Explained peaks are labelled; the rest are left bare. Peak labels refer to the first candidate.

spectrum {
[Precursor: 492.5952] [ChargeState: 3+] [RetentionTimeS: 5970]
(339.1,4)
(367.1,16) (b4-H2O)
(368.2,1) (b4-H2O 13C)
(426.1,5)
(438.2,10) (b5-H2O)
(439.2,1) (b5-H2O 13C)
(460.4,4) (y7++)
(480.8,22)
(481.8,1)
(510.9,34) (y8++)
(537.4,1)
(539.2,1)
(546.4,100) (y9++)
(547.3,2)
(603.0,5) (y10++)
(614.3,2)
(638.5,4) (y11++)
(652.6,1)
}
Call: EAALATFFKPIHM
Reliability: very high, 99%
Molecular formula: C70H106N16O17S
Error: -0.3 ppm
Matched intensity: 81%
Bond coverage: 5 of 12
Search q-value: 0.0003
Stretches of unproven order: E1-A2, F7-M13

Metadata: Digestion enzyme: trypsin. Run on LTQ Orbitrap, fragmented with CID. MS2 resolution: low (0.5 m/z tolerance).